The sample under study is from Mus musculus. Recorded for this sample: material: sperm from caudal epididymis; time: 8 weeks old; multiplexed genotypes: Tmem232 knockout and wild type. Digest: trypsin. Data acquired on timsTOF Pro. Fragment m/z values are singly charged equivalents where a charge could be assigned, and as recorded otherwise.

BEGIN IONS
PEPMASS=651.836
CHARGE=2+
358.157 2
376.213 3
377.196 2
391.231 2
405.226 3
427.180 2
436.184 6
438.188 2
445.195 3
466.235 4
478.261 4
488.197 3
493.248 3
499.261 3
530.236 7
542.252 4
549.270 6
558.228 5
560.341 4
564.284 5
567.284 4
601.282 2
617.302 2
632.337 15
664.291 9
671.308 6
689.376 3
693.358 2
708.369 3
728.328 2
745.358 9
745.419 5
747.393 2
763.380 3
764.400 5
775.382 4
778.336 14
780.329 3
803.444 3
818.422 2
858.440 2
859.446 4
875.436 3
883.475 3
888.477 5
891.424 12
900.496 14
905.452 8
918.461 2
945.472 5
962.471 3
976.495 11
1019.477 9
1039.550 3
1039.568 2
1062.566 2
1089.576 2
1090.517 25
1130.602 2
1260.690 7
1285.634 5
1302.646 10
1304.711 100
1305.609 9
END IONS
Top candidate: VLAGALNDIC(cam)EK (prob. 99%)
Mods: carbamidomethylation on C10; Chemical formula: C55H95N15O19S; Intensity explained: 20%; Cleavages seen: 8 of 11; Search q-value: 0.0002
Explained peaks: 436.184 y3; 549.270 y4; 664.291 y5; 778.336 y6; 891.424 y7; 962.471 y8; 1019.477 y9; 1090.517 y10